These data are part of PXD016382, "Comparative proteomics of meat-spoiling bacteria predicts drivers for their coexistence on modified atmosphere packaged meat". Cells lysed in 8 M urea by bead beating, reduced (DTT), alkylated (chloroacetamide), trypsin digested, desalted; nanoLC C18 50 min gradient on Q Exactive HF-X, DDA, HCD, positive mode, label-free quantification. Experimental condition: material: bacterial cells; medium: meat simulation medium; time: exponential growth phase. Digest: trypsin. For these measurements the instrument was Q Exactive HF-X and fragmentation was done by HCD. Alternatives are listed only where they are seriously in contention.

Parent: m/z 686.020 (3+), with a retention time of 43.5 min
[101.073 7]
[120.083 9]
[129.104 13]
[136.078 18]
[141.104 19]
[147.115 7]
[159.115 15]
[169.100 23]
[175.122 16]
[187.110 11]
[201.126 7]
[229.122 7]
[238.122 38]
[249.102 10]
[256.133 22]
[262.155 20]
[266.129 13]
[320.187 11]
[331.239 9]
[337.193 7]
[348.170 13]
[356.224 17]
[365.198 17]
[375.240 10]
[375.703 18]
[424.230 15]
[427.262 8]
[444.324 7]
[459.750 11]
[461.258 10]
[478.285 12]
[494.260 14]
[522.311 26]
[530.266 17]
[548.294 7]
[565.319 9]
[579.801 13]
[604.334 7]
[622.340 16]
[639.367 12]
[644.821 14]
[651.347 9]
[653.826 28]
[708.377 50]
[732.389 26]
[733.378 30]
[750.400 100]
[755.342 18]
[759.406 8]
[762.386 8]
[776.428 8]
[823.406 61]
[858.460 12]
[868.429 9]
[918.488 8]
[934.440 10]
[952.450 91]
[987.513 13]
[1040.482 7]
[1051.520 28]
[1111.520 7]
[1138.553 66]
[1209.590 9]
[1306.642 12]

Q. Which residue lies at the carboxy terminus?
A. The residue is arginine (R).

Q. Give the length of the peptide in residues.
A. 19 amino acid residues.

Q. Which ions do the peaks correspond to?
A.
y1: 175.122
y2: 262.155
y3: 375.240
y4: 522.311
y6: 708.377
y7: 823.406
y8: 952.450
y9: 1051.520
y10: 1138.553
y11: 1209.590
y12: 1306.642
y12++: 653.826
b2: 266.129
b3: 365.198
b4: 478.285
b5: 565.319
b6: 622.340
b7: 750.400
b7++: 375.703
b8++: 424.230
b9: 918.488
b9++: 459.750
y8-H2O: 934.440
y12-H2O++: 644.821
b2-NH3: 249.102
b3-NH3: 348.170
b4-NH3: 461.258
b5-NH3: 548.294
b6-H2O: 604.334
b7-H2O: 732.389
b7-NH3: 733.378
b10-H2O: 987.513
b10-H2O++: 494.260
a1: 101.073
internal PA-CO: 141.104
internal SV-CO: 159.115
internal PA: 169.100
internal SV: 187.110
internal LS: 201.126
internal VE: 229.122
internal PAS-H2O: 238.122
internal PAS: 256.133
imm(F): 120.083

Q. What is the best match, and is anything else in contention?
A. QHVLSGQPASVEDGEFLSR 0.99

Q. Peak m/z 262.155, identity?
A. The peak at m/z 262.155 comes from y2, that is, the last 2 residues (SR), charge 1+.

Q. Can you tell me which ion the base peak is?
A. Ion b7 is the peak at m/z 750.400: the first 7 residues (QHVLSGQ), charge 1+.